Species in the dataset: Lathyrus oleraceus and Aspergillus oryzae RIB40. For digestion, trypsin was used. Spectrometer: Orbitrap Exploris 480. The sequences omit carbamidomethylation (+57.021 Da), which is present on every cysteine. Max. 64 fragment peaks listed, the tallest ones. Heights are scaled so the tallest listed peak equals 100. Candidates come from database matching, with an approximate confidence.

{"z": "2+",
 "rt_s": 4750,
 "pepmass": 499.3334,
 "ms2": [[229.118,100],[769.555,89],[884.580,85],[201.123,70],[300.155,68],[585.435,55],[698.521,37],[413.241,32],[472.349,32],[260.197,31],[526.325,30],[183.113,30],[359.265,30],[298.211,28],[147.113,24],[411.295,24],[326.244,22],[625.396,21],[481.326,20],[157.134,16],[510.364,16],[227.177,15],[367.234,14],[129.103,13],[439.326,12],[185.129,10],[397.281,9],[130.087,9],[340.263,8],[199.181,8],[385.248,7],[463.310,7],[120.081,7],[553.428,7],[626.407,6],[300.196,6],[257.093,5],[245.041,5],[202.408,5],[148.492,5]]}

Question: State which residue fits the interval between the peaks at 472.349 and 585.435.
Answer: The residue matching the gap of 113.086 is leucine or isoleucine (L/I), residue mass 113.084.

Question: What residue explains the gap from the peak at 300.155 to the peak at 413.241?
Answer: Difference 113.086, in line with leucine or isoleucine (L/I) (residue mass 113.084).

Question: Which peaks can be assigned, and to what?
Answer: 147.113: y1; 260.197: y2; 359.265: y3; 472.349: y4; 585.435: y5; 698.521: y6; 769.555: y7; 884.580: y8; 229.118: b2; 300.155: b3; 413.241: b4; 526.325: b5; 129.103: y1-H2O; 130.087: y1-NH3; 201.123: a2; 385.248: a4; 157.134: AL-CO internal; 185.129: AL internal; 199.181: LL-CO internal; 227.177: LL internal; 298.211: ALL internal; 326.244: LLV internal; 411.295: ALLL internal; 439.326: LLLV internal

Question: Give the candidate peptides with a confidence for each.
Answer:
1. LDALLLVLK (near certain)

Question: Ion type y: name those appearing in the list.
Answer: y1, y2, y3, y4, y5, y6, y7 and y8.

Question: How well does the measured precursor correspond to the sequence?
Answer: Error in ppm: -6.1 (calculated m/z 499.3364).

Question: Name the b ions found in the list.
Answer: b2, b3, b4 and b5.

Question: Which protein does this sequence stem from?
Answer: Arylsulfatase (AO090113000144, Q2U5H2, Aspergillus oryzae), residues 518 to 526; it is shared, with other genes numbering 2.